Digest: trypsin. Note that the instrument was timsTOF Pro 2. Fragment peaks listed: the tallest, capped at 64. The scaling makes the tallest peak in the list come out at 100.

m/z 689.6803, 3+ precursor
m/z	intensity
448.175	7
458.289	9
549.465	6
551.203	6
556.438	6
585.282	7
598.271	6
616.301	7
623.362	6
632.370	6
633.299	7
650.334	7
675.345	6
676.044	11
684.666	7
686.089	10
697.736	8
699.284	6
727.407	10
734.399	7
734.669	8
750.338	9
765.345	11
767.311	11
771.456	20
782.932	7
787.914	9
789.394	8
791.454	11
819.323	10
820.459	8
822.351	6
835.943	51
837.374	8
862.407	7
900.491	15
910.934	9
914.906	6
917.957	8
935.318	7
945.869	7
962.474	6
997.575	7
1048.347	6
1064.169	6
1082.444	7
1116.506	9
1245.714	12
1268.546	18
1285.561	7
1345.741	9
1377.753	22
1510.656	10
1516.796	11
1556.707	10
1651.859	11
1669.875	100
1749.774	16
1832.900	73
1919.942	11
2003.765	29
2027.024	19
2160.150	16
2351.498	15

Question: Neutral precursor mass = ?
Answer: (m/z − 1.00728) × 3 = 2066.019 Da.

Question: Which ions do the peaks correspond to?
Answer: y(4)+ = 458.29, y(7)+ = 771.46, y(8)+ = 900.49, y(9)+ = 997.58, y(16)+ = 1669.88, y(17)+ = 1832.90, y(18)+ = 1919.94, b(6)+ = 699.28, b(14)+ = 1510.66, y(16)-H2O+ = 1651.86

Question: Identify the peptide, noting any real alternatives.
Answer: FSM(+31.99)PGFKGEGPEVDVTLPK
Posterior probability: 0.85
Alternative assignments: something else [0.15]

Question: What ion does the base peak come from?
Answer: The peak at m/z 1669.875 belongs to y(16)+, i.e. the last 16 residues (PGFKGEGPEVDVTLPK), charge 1+.